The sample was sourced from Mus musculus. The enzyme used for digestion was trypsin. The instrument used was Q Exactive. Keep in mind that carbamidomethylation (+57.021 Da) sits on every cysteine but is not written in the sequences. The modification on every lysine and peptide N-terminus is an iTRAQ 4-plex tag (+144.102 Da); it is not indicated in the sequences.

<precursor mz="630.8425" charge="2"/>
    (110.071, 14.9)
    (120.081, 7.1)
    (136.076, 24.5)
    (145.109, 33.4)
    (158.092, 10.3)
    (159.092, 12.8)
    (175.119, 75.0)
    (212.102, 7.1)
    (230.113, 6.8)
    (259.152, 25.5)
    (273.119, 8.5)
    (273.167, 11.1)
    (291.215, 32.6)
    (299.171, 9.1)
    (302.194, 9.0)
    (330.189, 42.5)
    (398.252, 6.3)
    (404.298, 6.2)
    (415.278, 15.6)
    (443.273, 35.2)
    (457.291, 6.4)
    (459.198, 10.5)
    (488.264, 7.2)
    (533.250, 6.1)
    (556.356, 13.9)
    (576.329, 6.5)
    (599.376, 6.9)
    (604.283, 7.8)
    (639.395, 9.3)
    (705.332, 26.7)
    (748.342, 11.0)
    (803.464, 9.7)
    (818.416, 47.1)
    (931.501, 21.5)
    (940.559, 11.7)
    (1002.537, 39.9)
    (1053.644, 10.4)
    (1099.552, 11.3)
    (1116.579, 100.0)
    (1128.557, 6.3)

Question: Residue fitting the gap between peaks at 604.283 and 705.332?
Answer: Here the gap is 101.049, a match for threonine (T) with its residue mass of 101.048.

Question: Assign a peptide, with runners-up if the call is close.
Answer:
#1 NAILTQWDR: 99%

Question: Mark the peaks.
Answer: [(175.119, "y1"), (604.283, "y4"), (705.332, "y5"), (818.416, "y6"), (931.501, "y7"), (1002.537, "y8"), (259.152, "b1"), (330.189, "b2"), (443.273, "b3"), (556.356, "b4"), (158.092, "y1-NH3"), (273.119, "y2-NH3"), (459.198, "y3-NH3"), (639.395, "b5-H2O"), (302.194, "a2"), (415.278, "a3"), (212.102, "internal TQ-H2O"), (230.113, "internal TQ"), (159.092, "imm(W)"), (145.109, "whole tag")]